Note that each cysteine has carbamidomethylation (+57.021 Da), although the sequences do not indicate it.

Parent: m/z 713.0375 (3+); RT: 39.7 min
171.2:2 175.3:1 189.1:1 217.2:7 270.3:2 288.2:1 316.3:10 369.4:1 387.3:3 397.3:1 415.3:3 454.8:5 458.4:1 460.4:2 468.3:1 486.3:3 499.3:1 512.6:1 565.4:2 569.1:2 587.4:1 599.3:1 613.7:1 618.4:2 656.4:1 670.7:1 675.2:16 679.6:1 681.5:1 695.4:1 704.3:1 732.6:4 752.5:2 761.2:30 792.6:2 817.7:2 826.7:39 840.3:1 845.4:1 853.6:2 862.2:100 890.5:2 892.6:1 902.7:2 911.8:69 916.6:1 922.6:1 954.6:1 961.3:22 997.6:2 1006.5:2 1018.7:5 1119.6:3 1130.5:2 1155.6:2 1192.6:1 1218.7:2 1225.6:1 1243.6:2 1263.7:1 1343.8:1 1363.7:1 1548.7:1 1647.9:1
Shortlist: {"TDVVAMGDLVLDRYETALR": "very strong"}
Mods: none
Elemental formula: C92H153N25O31S
Error: +1.0 ppm
Share of listed intensity explained: 83%
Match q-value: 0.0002
Measured neutral mass: 2136.091 Da
Stretches of unproven order: L9-V10, L11-D12, Y14-R19
Annotation: 862.2 = y15^2, 911.8 = y16^2, 826.7 = y14^2, 761.2 = y13^2, 961.3 = y17^2, 675.2 = y11^2, 316.3 = b3, 217.2 = b2, 1018.7 = y18^2, 454.8 = y7^2, 732.6 = y12^2, 1119.6 = y9-17, 486.3 = b5, 387.3 = a4, 415.3 = b4, 752.5 = y6, 569.1 = y9^2

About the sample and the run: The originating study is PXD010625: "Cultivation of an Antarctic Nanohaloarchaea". The sample: run type: fraction series; organism: Candidatus Nanohaloarchaeum antarcticus with Halorubrum lacusprofundi (enrichment co-culture); material: cells (whole cell protein extract); extract: SDS-PAGE gel slice, in-gel trypsin digest; fraction: gel slice below 52 kDa. Proteins were digested with trypsin. Which instrument? Orbitrap Fusion Lumos. The fragment scans are low resolution (about ±0.5 m/z).